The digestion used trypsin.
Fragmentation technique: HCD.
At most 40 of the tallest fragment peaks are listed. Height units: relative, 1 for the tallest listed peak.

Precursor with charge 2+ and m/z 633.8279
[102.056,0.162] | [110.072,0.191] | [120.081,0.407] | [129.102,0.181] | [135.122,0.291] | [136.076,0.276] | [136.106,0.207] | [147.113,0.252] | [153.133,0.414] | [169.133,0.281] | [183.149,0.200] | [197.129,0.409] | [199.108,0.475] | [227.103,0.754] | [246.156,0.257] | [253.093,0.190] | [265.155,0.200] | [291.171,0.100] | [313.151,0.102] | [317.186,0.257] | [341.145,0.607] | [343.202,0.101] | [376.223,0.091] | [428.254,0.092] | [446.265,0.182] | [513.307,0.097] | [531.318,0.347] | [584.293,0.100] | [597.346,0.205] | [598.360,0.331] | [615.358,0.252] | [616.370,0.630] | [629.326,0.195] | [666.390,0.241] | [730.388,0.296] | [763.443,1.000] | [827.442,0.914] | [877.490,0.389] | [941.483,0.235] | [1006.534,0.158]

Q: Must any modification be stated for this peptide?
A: Yes, namely oxidation on M8 and a heavy SILAC label on K11.

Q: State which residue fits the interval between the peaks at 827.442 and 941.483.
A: The two peaks differ by 114.041; this matches asparagine (N), residue mass 114.043.

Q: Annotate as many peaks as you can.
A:
mz,ion
153.13,y1
730.39,y6
827.44,y7
941.48,y8
584.29,y10++
197.13,b2
135.12,y1-H2O
136.11,y1-NH3
666.39,y6-CH4SO
763.44,y7-CH4SO
877.49,y8-CH4SO
1006.53,y9-CH4SO
169.13,a2
341.15,internal PEN
102.06,Imm-E
120.08,Imm-F

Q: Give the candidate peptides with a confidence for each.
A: VPENPPSM[Oxidation]VFK[Label:13C(6)]
Confidence: very strong

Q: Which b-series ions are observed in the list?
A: b2.

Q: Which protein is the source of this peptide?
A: Transgelin (Tagln, P37804), residues 79 to 89.